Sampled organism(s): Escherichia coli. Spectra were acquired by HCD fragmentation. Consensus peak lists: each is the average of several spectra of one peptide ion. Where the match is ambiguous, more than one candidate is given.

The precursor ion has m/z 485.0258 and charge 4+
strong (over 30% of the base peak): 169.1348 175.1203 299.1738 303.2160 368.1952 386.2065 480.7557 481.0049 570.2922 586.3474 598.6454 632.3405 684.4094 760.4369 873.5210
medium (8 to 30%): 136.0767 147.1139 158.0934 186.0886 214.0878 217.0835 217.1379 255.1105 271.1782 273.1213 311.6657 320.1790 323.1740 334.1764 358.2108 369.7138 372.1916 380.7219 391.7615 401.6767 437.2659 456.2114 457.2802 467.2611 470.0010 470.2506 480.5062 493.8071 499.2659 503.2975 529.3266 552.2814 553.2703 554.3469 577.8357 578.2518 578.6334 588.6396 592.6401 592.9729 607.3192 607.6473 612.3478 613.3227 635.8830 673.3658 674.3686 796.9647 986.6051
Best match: TDKPQPVNALLKEAEKR, 99%
Modified residues: none | Chemical formula: C84H145N25O27 | Intensity explained: 51% | Backbone bonds with an ion: 13 of 16 | Source protein: Outer membrane protein TolC (tolC, P02930) | Protein positions: 225-241 | Protein's organism: Escherichia coli
Interpreted peaks:
y1: 175.1203
y2: 303.2160
y4: 503.2975
y5: 632.3405
y6: 760.4369
y6^2: 380.7219
y7: 873.5210
y7^2: 437.2659
y8: 986.6051
y8^2: 493.8071
y9^2: 529.3266
y10^2: 586.3474
y11^2: 635.8830
y12^2: 684.4094
y14^2: 796.9647
b2: 217.0835
b5: 570.2922
b6^2: 334.1764
y1-17: 158.0934
y10-17^2: 577.8357
b5-18: 552.2814
b5-17: 553.2703
int(NA): 186.0886
int(NAL): 299.1738
int(PQP): 323.1740
int(PQPVNA): 607.3192